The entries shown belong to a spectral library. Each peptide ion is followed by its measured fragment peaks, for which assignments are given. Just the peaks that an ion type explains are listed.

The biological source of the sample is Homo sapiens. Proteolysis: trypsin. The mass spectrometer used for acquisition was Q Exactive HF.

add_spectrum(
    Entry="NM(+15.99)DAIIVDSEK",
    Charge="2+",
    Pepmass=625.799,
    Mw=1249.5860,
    mz=[129.102,130.086,147.113,198.088,245.057,258.147,262.086,276.158,300.156,313.115,328.188,334.108,360.086,363.188,377.113,413.243,431.125,448.149,478.214,577.286,690.367,803.454,874.489,989.516],
    I=[100,33,63,20,12,18,34,6,17,9,20,9,10,36,25,11,8,23,45,58,95,52,44,63],
    assignment=["y(1)-18","y(1)-17","y(1)","b(2)-64","b(2)-17","y(2)-18","b(2)","y(2)","internal DAI","b(3)-64","internal IVD","internal M(+15.99)DA","b(3)-17","y(3)","b(3)","internal DAII","b(4)-17","b(4)","y(4)","y(5)","y(6)","y(7)","y(8)","y(9)"]
)
Reliability: 0.99